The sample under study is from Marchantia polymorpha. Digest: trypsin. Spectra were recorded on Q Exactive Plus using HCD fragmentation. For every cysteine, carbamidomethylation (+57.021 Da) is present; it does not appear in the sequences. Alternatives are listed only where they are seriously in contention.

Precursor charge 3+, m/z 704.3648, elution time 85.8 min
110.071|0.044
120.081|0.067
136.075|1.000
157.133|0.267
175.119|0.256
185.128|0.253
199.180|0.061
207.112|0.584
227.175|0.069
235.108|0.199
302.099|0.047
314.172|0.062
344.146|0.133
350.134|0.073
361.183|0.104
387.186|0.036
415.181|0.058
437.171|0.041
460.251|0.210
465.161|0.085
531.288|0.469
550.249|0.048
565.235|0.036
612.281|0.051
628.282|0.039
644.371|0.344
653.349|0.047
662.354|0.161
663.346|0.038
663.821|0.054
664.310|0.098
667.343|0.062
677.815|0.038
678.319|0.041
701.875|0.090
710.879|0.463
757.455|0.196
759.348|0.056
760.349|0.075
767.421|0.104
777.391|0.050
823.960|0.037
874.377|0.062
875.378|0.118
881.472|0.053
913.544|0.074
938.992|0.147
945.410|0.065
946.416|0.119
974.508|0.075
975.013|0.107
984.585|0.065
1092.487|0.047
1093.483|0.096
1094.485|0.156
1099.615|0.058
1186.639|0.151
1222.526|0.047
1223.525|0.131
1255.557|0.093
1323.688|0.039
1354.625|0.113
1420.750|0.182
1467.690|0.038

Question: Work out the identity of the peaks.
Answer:
175.119 → y1
361.183 → y3
460.251 → y4
531.288 → y5
644.371 → y6
757.455 → y7
913.544 → y9
984.585 → y10
1099.615 → y11
1186.639 → y12
1323.688 → y13
662.354 → y13²⁺
1420.750 → y14
710.879 → y14²⁺
767.421 → y15²⁺
823.960 → y16²⁺
881.472 → y17²⁺
938.992 → y18²⁺
974.508 → y19²⁺
235.108 → b2
350.134 → b3
465.161 → b4
1255.557 → b12
628.282 → b12²⁺
1354.625 → b13
677.815 → b13²⁺
653.349 → y13-H2O²⁺
701.875 → y14-H2O²⁺
207.112 → a2
157.133 → internal LA-CO
185.128 → internal LA
199.180 → internal IL-CO
227.175 → internal IL
302.099 → internal ADD
344.146 → internal DDI
415.181 → internal ADDI
565.235 → internal PHSDAG
110.071 → imm(H)
136.075 → imm(Y)
678.319 → b13²⁺+i
975.013 → y19²⁺+i

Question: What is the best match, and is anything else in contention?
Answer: YADDILPHSDAGVLLAVADR
Est. probability: 99%

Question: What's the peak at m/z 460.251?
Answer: The m/z 460.251 peak is y4, meaning the last 4 residues (VADR), charge 1+.